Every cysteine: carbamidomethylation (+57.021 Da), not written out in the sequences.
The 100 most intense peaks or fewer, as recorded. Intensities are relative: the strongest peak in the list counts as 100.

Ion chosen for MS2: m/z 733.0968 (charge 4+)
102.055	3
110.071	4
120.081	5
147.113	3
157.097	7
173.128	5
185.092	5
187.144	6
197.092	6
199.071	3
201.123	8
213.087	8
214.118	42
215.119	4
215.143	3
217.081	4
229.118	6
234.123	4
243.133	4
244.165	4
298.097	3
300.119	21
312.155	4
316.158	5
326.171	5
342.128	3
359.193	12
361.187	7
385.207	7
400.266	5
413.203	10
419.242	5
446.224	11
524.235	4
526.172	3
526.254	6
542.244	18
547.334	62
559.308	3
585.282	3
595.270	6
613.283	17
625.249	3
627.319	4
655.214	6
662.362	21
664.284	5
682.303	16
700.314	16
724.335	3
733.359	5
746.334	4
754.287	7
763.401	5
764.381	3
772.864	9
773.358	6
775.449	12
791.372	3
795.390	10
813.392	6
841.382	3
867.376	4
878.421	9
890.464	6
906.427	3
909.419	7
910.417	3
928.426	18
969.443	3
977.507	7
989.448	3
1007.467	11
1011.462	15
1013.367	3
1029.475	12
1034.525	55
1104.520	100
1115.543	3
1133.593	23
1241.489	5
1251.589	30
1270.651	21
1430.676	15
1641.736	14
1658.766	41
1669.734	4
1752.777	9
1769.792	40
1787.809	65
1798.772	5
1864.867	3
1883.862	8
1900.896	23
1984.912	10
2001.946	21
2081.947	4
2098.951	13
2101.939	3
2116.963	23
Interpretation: SPDLEASLDTLENNCHVGSDIDFRPK [high, 95%]
PTMs: only the fixed ones
Molecular formula: C123H193N35O46S
Share of listed intensity explained: 66%
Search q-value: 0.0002
Precursor neutral mass: 2928.358 Da
Residues whose order the peaks leave open: S1-P2
Fragment ions:
mz,ion
1787.809,y15
547.334,y4
1034.525,y9
1658.766,y14
1769.792,y15-H2O
1900.896,y16
2116.963,y18
1133.593,y10
2001.946,y17
300.119,b3
1270.651,y11
662.362,y5
928.426,b9
542.244,b5
613.283,b6
682.303,b7-H2O
700.314,b7
1011.462,b10-H2O
1430.676,y12
1641.736,y14-NH3
2098.951,y18-H2O
1029.475,b10
775.449,y6
413.203,b4
1984.912,y17-NH3
795.390,b8-H2O
772.864,y13²⁺
201.123,int. SL
1883.862,y16-NH3
213.087,int. PD
385.207,a4
977.507,y8
157.097,a2
229.118,int. DL
595.270,b6-H2O
526.254,int. PDLEA
890.464,y7
813.392,b8
120.081,imm(F)
326.171,int. PDL
185.092,b2
173.128,int. SL-CO
400.266,y3
244.165,y2
243.133,int. LE
627.319,y11-NH3²⁺
524.235,b5-H2O
110.071,imm(H)
217.081,int. DT
147.113,y1
199.071,int. DT-H2O
102.055,imm(E)
298.097,int. CH

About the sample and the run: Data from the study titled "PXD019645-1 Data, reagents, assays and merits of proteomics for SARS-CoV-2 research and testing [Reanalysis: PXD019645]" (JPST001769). Enzyme used for proteolysis: trypsin. Measured on Orbitrap Fusion Lumos.